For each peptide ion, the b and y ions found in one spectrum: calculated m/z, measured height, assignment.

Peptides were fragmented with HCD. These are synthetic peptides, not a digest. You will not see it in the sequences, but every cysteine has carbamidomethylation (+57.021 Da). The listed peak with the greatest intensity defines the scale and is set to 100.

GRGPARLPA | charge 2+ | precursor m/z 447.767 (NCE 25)
(187.108 83) "y2"
(214.130 39) "b2"
(271.151 10) "b3"
(298.175 45) "b6^2"
(300.192 8) "y3"
(312.695 5) "y6^2"
(341.206 14) "y7^2"
(354.717 58) "b7^2"
(403.243 7) "b8^2"
(419.256 7) "y8^2"
(624.383 24) "y6"
(681.404 100) "y7"

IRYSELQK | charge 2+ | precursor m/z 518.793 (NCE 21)
(147.113 48) "y1"
(270.192 6) "b2"
(275.171 11) "y2"
(381.711 10) "b6^2"
(388.255 37) "y3"
(445.740 16) "b7^2"
(649.330 50) "b5"
(762.414 56) "b6"
(767.393 19) "y6"
(890.473 100) "b7"

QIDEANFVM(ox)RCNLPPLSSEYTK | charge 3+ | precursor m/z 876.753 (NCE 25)
(147.113 4) "y1"
(242.150 17) "b2"
(511.264 85) "y9^2"
(671.299 8) "b6"
(714.330 7) "y6"
(747.827 11) "b12^2"
(782.893 6) "y13^2"
(804.369 13) "b13^2"
(856.411 14) "y14^2"
(905.945 13) "y15^2"
(924.467 20) "y8"
(979.479 13) "y16^2"
(1021.520 100) "y9"
(1036.501 15) "y17^2"
(1072.019 14) "y18^2"
(1194.054 43) "y20^2"
(1607.730 10) "b13"

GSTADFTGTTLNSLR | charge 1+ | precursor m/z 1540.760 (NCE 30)
(175.119 13) "y1"
(288.203 2) "y2"
(375.235 4) "y3"
(489.278 3) "y4"
(602.362 2) "y5"
(680.289 1) "b7"
(703.410 3) "y6"
(804.457 2) "y7"
(838.358 1) "b9"
(861.479 3) "y8"
(939.405 1) "b10"
(962.527 3) "y9"
(1109.595 100) "y10"
(1224.622 4) "y11"
(1253.564 2) "b13"
(1295.659 1) "y12"

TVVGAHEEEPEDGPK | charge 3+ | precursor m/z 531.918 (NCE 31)
(147.113 1) "y1"
(201.123 23) "b2"
(244.166 3) "y2"
(300.192 1) "b3"
(301.187 13) "y3"
(321.658 1) "y6^2"
(416.214 3) "y4"
(583.752 18) "y10^2"
(619.270 6) "y11^2"
(642.309 10) "y6"
(647.781 23) "y12^2"
(697.315 100) "y13^2"
(746.849 6) "y14^2"
(771.352 3) "y7"
(900.395 6) "y8"
(952.437 1) "b9"
(1029.437 7) "y9"

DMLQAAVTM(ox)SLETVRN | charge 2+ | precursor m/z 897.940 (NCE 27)
(133.061 13) "y1"
(247.075 58) "b2"
(289.162 48) "y2"
(360.159 36) "b3"
(388.230 17) "y3"
(488.217 27) "b4"
(489.278 31) "y4"
(559.254 43) "b5"
(618.321 38) "y5"
(630.292 46) "b6"
(729.360 25) "b7"
(731.405 12) "y6"
(774.906 15) "y14^2"
(818.437 33) "y7"
(830.408 12) "b8"
(965.472 31) "y8"
(1066.520 100) "y9"
(1165.588 61) "y10"
(1236.625 64) "y11"
(1307.662 45) "y12"

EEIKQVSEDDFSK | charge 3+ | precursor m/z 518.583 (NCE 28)
(147.113 9) "y1"
(234.145 26) "y2"
(248.624 1) "y4^2"
(259.092 12) "b2"
(306.137 2) "y5^2"
(364.203 1) "b6^2"
(370.659 2) "y6^2"
(372.177 1) "b3"
(381.213 28) "y3"
(407.719 1) "b7^2"
(414.175 16) "y7^2"
(463.709 2) "y8^2"
(496.240 27) "y4"
(527.738 1) "y9^2"
(591.786 49) "y10^2"
(611.267 76) "y5"
(628.330 8) "b5"
(648.328 26) "y11^2"
(660.801 2) "b11^2"
(712.849 4) "y12^2"
(727.398 5) "b6"
(740.310 77) "y6"
(814.430 1) "b7"
(827.342 100) "y7"
(926.410 8) "y8"
(1054.469 7) "y9"
(1173.527 1) "b10"

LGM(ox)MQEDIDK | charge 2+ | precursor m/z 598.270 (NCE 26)
(147.113 24) "y1"
(171.113 15) "b2"
(262.140 37) "y2"
(318.148 49) "b3"
(375.224 21) "y3"
(449.189 7) "b4"
(490.251 21) "y4"
(513.218 68) "y8^2"
(541.728 23) "y9^2"
(577.247 11) "b5"
(619.293 42) "y5"
(706.290 9) "b6"
(747.352 56) "y6"
(821.317 11) "b7"
(878.392 100) "y7"
(934.401 5) "b8"
(1025.428 22) "y8"
(1049.428 5) "b9"
(1082.449 70) "y9"

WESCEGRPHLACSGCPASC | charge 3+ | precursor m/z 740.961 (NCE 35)
(179.048 100) "y1"
(266.081 79) "y2"
(316.129 13) "b2"
(337.118 2) "y3"
(403.161 3) "b3"
(434.170 18) "y4"
(570.238 9) "b9^2"
(626.780 6) "b10^2"
(662.299 10) "b11^2"
(742.314 5) "b12^2"
(785.830 3) "b13^2"
(814.341 8) "b14^2"
(894.356 6) "b15^2"
(905.357 14) "b7"
(1139.469 7) "b9"
(1252.553 5) "b10"
(1323.590 5) "b11"
(1627.674 1) "b14"

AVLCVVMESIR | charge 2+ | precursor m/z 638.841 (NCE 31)
(171.113 43) "b2"
(175.119 16) "y1"
(284.197 15) "b3"
(375.235 16) "y3"
(444.228 5) "b4"
(497.246 14) "y8^2"
(504.278 20) "y4"
(543.296 4) "b5"
(553.788 4) "y9^2"
(635.318 55) "y5"
(642.364 3) "b6"
(734.387 100) "y6"
(833.455 90) "y7"
(993.486 72) "y8"
(1106.570 42) "y9"

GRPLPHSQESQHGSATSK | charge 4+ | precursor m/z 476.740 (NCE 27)
(147.113 24) "y1"
(329.693 52) "b6^2"
(344.175 31) "y7^2"
(373.209 17) "b7^2"
(424.267 39) "b4"
(452.225 42) "b12^3"
(471.232 25) "b13^3"
(493.262 25) "y5"
(500.243 33) "b14^3"
(501.759 35) "b9^2"
(523.922 24) "b15^3"
(545.275 34) "b10^2"
(550.283 100) "y6"
(557.605 31) "b16^3"
(564.276 21) "y16^3"
(609.305 61) "b11^2"
(623.787 86) "y12^2"
(687.342 20) "y7"
(740.842 21) "y14^2"

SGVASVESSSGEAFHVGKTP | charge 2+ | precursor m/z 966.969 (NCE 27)
(116.071 2) "y1"
(145.061 1) "b2"
(217.118 10) "y2"
(244.129 29) "b3"
(315.166 21) "b4"
(345.213 3) "y3"
(402.198 10) "b5"
(402.235 20) "y4"
(501.303 9) "y5"
(630.309 14) "b7"
(638.362 23) "y6"
(652.318 1) "y13^2"
(716.839 3) "y14^2"
(717.341 7) "b8"
(766.355 6) "b16^2"
(766.373 6) "y15^2"
(785.430 10) "y7"
(794.866 1) "b17^2"
(804.373 3) "b9"
(809.889 18) "y16^2"
(845.408 21) "y17^2"
(856.468 10) "y8"
(858.913 17) "b18^2"
(894.942 3) "y18^2"
(909.437 100) "b19^2"
(948.427 1) "b11"
(985.510 3) "y9"
(1042.532 16) "y10"
(1077.469 5) "b12"
(1129.564 16) "y11"
(1148.507 5) "b13"
(1216.596 24) "y12"
(1295.575 4) "b14"
(1303.628 30) "y13"
(1432.670 49) "y14"
(1531.702 27) "b16"
(1531.739 27) "y15"
(1588.724 2) "b17"
(1618.771 10) "y16"
(1689.808 3) "y17"
(1716.819 2) "b18"